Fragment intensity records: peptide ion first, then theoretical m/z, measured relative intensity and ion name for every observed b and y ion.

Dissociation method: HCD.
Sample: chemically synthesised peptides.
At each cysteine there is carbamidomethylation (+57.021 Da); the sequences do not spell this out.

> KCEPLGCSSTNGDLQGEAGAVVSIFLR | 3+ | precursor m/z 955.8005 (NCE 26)
BEGIN PEAKS
1. 961.58	999 <y9>
2. 1218.68	749 <y12>
3. 734.46	639 <y6>
4. 1032.62	639 <y10>
5. 833.52	509 <y7>
6. 635.39	490 <y5>
7. 904.56	300 <y8>
8. 175.12	240 <y1>
9. 418.18	230 <b3>
10. 628.31	230 <b5>
11. 435.27	220 <y3>
12. 845.36	150 <b7>
13. 1161.66	140 <y11>
14. 1346.74	120 <y13>
15. 923.99	100 <y18^2+>
16. 932.40	100 <b8>
17. 1120.48	100 <b10>
18. 852.87	80 <b16^2+>
19. 1406.57	80 <b13>
20. 1519.65	80 <b14>
21. 548.36	70 <y4>
22. 730.42	70 <y14^2+>
23. 288.20	60 <y2>
24. 703.79	60 <b13^2+>
25. 760.33	60 <b14^2+>
26. 824.36	60 <b15^2+>
27. 917.39	60 <b17^2+>
28. 289.13	50 <b2>
29. 685.33	50 <b6>
30. 1019.43	50 <b9>
31. 1234.52	50 <b11>
32. 673.88	40 <y13^2+>
END PEAKS

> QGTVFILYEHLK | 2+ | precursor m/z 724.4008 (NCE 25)
BEGIN PEAKS
1. 1062.60	999 <y8>
2. 802.45	868 <y6>
3. 915.53	736 <y7>
4. 689.36	526 <y5>
5. 1161.67	289 <y9>
6. 287.14	237 <b3>
7. 397.26	158 <y3>
8. 526.30	158 <y4>
9. 186.09	131 <b2>
10. 386.20	131 <b4>
11. 1262.71	131 <y10>
12. 260.20	105 <y2>
13. 531.80	105 <y8^2+>
14. 1319.74	105 <y11>
15. 147.11	79 <y1>
16. 533.27	79 <b5>
17. 581.34	53 <y9^2+>
18. 631.86	53 <y10^2+>
19. 646.36	53 <b6>
20. 660.37	53 <y11^2+>
END PEAKS

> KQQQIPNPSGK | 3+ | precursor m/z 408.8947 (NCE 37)
BEGIN PEAKS
1. 388.22	999 <y4>
2. 599.31	300 <y6>
3. 291.17	290 <y3>
4. 204.13	240 <y2>
5. 385.22	180 <b3>
6. 513.28	150 <b4>
7. 502.26	130 <y5>
8. 257.16	120 <b2>
9. 147.11	70 <y1>
10. 193.11	40 <b3^2+>
11. 300.16	40 <y6^2+>
12. 626.36	40 <b5>
13. 194.61	20 <y4^2+>
END PEAKS

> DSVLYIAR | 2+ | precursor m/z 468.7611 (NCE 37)
BEGIN PEAKS
1. 635.39	999 <y5>
2. 522.30	959 <y4>
3. 175.12	380 <y1>
4. 359.24	280 <y3>
5. 203.07	220 <b2>
6. 734.46	180 <y6>
7. 246.16	140 <y2>
8. 302.13	100 <b3>
END PEAKS

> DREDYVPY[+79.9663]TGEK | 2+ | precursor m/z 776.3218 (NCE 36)
BEGIN PEAKS
1. 778.34	999 <b6>
2. 774.31	729 <y6>
3. 679.27	490 <b5>
4. 516.20	480 <b4>
5. 434.22	260 <y4>
6. 147.11	250 <y1>
7. 333.18	200 <y3>
8. 718.81	140 <y11^2+>
9. 401.18	90 <b3>
10. 873.38	80 <y7>
11. 677.25	70 <y5>
12. 1118.42	70 <b8>
13. 272.14	60 <b2>
14. 276.16	60 <y2>
15. 1405.53	60 <b11>
16. 875.39	50 <b7>
17. 1276.49	50 <b10>
18. 1036.44	40 <y8>
19. 1219.47	20 <b9>
20. 1151.47	10 <y9>
END PEAKS

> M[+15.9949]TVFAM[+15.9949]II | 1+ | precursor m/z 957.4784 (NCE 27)
BEGIN PEAKS
1. 249.09	999 <b2>
2. 348.16	969 <b3>
3. 566.26	649 <b5>
4. 495.23	639 <b4>
5. 713.30	639 <b6>
6. 826.38	639 <b7>
7. 392.22	450 <y3>
END PEAKS

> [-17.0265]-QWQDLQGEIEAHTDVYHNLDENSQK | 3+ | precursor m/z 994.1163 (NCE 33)
BEGIN PEAKS
1. 541.20	999 <b4>
2. 426.18	619 <b3>
3. 298.12	440 <b2>
4. 147.11	210 <y1>
5. 1100.00	200 <y19^2+>
6. 947.44	170 <y8>
7. 1084.50	170 <y9>
8. 605.29	140 <y5>
9. 476.25	130 <y4>
10. 720.32	130 <y6>
11. 885.91	110 <y15^2+>
12. 1006.97	110 <y17^2+>
13. 362.20	100 <y3>
14. 654.29	100 <b5>
15. 1247.57	100 <y10>
16. 833.40	90 <y7>
17. 850.39	90 <y14^2+>
18. 950.43	70 <y16^2+>
19. 839.37	60 <b7>
20. 1071.49	50 <y18^2+>
END PEAKS

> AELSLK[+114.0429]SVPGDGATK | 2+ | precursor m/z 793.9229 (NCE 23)
BEGIN PEAKS
1. 645.32	999 <y7>
2. 831.42	470 <y9>
3. 942.53	410 <b8>
4. 693.88	270 <y13^2+>
5. 1073.56	270 <y10>
6. 637.34	260 <y12^2+>
7. 756.43	250 <b6>
8. 744.39	140 <y8>
9. 593.82	110 <y11^2+>
10. 376.22	80 <y4>
11. 401.20	80 <b4>
12. 843.46	80 <b7>
13. 1273.67	80 <y12>
14. 514.29	70 <b5>
15. 201.09	60 <b2>
16. 314.17	60 <b3>
17. 537.28	60 <y10^2+>
18. 1186.64	60 <y11>
19. 548.27	40 <y6>
20. 147.11	30 <y1>
21. 248.16	30 <y2>
22. 1211.63	30 <b11>
23. 758.40	20 <y14^2+>
24. 1039.58	20 <b9>
25. 1386.76	20 <y13>
26. 1440.73	20 <b14>
27. 491.25	10 <y5>
28. 1339.69	10 <b13>
END PEAKS